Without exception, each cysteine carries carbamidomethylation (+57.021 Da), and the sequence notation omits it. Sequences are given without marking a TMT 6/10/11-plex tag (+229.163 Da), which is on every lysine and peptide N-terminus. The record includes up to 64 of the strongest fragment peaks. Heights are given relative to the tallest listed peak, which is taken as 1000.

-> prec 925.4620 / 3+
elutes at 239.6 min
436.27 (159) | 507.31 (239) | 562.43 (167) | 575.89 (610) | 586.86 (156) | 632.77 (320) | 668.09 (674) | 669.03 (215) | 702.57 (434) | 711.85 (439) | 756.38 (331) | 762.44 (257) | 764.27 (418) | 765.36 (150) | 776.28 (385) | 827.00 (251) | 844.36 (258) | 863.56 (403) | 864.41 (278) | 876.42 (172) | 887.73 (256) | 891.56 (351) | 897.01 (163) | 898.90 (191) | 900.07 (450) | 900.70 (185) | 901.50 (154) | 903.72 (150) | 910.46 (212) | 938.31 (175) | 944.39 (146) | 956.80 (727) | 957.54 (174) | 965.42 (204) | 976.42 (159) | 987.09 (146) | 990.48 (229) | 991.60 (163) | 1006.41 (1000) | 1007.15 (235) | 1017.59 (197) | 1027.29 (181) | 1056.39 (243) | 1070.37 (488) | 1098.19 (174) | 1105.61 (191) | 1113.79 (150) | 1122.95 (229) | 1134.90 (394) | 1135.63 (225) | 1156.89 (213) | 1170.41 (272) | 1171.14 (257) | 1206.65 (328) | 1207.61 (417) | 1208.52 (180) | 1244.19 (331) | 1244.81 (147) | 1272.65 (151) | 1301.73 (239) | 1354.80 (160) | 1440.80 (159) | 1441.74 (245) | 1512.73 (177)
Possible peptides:
#1 LSYYPHCLASFTELVQEAFGGR - 0.99
Mods: only the fixed ones; Calculated monoisotopic mass: 2773.3737 Da; Precursor error: -3.4 ppm; Share of listed intensity explained: 49%; Source protein: Glycine N-methyltransferase (Gnmt, P13255); Residues: 241-262; Residues the ladder does not order: L1-H6, S10-F11, F19-R22
Peak labels: 436.27 y4; 507.31 y5; 764.27 y7; 863.56 y8; 976.42 y9; 1105.61 y10; 1206.65 y11; 1440.80 y13; 990.48 b6; 575.89 b7^2+; 632.77 b8^2+; 668.09 b9^2+; 900.07 b13^2+; 956.80 b14^2+; 1006.41 b15^2+; 1070.37 b16^2+; 1134.90 b17^2+; 1170.41 b18^2+; 711.85 b10^2+ or y13-H2O^2+; 756.38 b4 or y14^2+; 765.36 y7 isotope; 864.41 y8 isotope; 991.60 b6 isotope

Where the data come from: This one is from Rattus norvegicus. Sample conditions: strain: Han Wistar (RjHan:WI); time: 12 weeks on diet; diet: CDAA and CSAA animals mixed in one TMT plex. Protease for the digest: trypsin. The instrument was Orbitrap Fusion Lumos, and the fragmentation method was CID. Fragment m/z values are accurate only to about 0.5.